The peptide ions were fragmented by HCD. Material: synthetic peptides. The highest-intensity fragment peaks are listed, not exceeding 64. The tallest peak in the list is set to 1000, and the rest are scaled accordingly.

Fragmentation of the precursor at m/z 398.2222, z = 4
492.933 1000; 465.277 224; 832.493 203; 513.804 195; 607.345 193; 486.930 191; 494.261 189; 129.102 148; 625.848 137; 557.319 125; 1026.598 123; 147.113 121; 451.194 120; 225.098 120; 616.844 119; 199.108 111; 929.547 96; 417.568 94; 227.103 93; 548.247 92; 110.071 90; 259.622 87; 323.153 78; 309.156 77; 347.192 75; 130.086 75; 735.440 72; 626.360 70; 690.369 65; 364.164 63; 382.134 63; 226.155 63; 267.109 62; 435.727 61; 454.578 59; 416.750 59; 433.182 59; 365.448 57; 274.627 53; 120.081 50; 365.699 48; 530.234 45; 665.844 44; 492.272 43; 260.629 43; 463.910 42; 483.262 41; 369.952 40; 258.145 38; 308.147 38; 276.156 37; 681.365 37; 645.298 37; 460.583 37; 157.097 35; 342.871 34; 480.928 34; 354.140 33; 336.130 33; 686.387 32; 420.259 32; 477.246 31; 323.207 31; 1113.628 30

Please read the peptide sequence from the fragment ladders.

Precursor m/z 398.2222, charge 4+, neutral mass 1588.860 Da.

With water plus a proton (19.018) as the starting point, the y ladder from the C-terminus reads:
y1 147.113: +128.095 = K
y2 276.156: +129.043 = E
y3 347.192: +71.036 = A
y4 494.261: +147.069 = F
y5 607.345: +113.084 = L/I
y6 735.440: +128.095 = K
y7 832.493: +97.053 = P
y8 929.547: +97.054 = P
y9 1026.598: +97.051 = P
y10 1113.628: +87.030 = S
Going from the last y ion to the whole peptide (MH+): 476.24 = a gap that this step does not resolve

Together the steps give (476.24 Da)SPPPKLFAEK, with each open stretch written as its mass. Leu and Ile weigh the same, so both are written L.

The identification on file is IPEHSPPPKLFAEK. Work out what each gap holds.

Gap 476.24 -> IPEH (476.238)
The whole peptide comes to 1588.861 Da, against 1588.860 measured.

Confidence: high, 99%
Peak labels: 492.933 = y13+++, 465.277 = y8++, 832.493 = y7, 513.804 = y9++, 607.345 = y5, 494.261 = y4, 129.102 = y1-H2O, 625.848 = y11++, 557.319 = y10++, 1026.598 = y9, 147.113 = y1, 451.194 = internal PEHS, 225.098 = internal HS, 616.844 = y11-H2O++, 199.108 = internal PE-CO, 929.547 = y8, 417.568 = y11+++, 227.103 = internal PE, 548.247 = internal PEHSP, 110.071 = immonium H, 347.192 = y3, 130.086 = y1-NH3, 735.440 = y6, 690.369 = y12++, 364.164 = internal PEH, 226.155 = internal PK, 267.109 = internal EH, 416.750 = y7++, 120.081 = immonium F, 492.272 = b9++, 483.262 = b9-H2O++, 369.952 = y13++++, 258.145 = y2-H2O, 276.156 = y2, 681.365 = y12-H2O++, 645.298 = internal PEHSPP, 460.583 = y12+++, 342.871 = y9+++, 354.140 = internal EHS, 336.130 = internal EHS-H2O, 686.387 = internal PKLFAE, 420.259 = internal PPPK, 477.246 = b4, 323.207 = internal PPK, 1113.628 = y10